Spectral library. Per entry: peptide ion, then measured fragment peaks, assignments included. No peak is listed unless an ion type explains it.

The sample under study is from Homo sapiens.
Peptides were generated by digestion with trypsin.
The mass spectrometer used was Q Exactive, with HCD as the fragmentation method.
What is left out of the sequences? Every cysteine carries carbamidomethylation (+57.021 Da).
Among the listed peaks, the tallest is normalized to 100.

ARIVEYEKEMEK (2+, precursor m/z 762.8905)
102.055	8	imm E
104.053	6	imm M
129.102	52	y1-H2O
130.086	17	y1-NH3
147.113	39	y1
211.119	23	b2-NH3
228.145	16	b2
233.095	9	int. EM-CO
258.145	37	y2-H2O
261.090	12	int. EM
276.155	38	y2
324.203	8	b3-NH3
407.195	58	y3
440.297	22	b4
518.227	24	y4-H2O
536.237	28	y4
550.789	42	b9-H2O^2
559.795	45	b9^2
569.339	45	b5
625.315	36	b10^2
664.332	25	y5
680.832	7	b11-H2O^2
689.835	48	b11^2
732.402	31	b6
753.883	93	p-H2O^2
793.374	6	y6
833.452	15	a7
861.445	100	b7
956.438	19	y7
989.539	63	b8
1085.477	12	y8
1090.586	19	a9
1100.572	16	b9-H2O
1118.582	80	b9
1184.547	10	y9
1221.628	17	a10
1249.623	46	b10
1297.634	14	y10
1350.673	9	a11
1378.666	36	b11
Posterior probability: 99%

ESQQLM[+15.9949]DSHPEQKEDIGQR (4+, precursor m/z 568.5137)
101.071	42	imm Q
102.055	68	a1
110.071	28	imm H
175.119	34	y1
199.071	33	b2-H2O
327.129	31	b3-H2O
344.155	13	int. SQQ
360.199	30	y3
455.187	16	b4-H2O
473.282	47	y4
478.746	16	y8-NH3^2
562.588	60	y14^3
588.309	36	y5
600.303	100	y10^2
712.349	16	y12^2
717.352	44	y6
769.861	28	y13^2
845.447	16	y7
1199.601	18	y10
Posterior probability: 99%

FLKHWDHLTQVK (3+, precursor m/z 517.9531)
101.071	4	imm Q
110.072	27	imm H
120.081	100	imm F
129.102	70	y1-H2O
130.086	19	y1-NH3
147.113	24	y1
159.092	10	imm W
230.113	7	int. TQ
233.165	46	a2
242.186	4	int. LK
246.181	14	y2
251.149	3	int. HL
261.160	6	b2
266.161	5	int. KH
296.151	5	int. HW-CO
324.145	7	int. HW
357.213	3	y3-NH3
363.219	10	y6^2
414.213	4	b6^2
431.235	3	y10^3
439.172	7	int. HWD
475.287	18	y4
482.743	7	b7^2
508.302	7	b4-H2O
511.950	3	p-H2O^3
513.772	6	y8^2
539.286	7	b8^2
567.264	4	int. KHWD
573.295	9	y9-H2O^2
576.231	3	int. HWDH
580.802	6	b9-H2O^2
582.301	44	y9^2
588.370	16	y5
589.810	5	b9^2
637.344	4	y10-H2O^2
644.832	4	b10-H2O^2
646.348	15	y10^2
653.837	6	b10^2
702.890	8	y11^2
725.430	15	y6
827.415	3	b6
840.456	14	y7
1008.522	3	y8-H2O
1026.535	24	y8
1145.581	3	y9-H2O
1163.599	4	y9
Posterior probability: 99%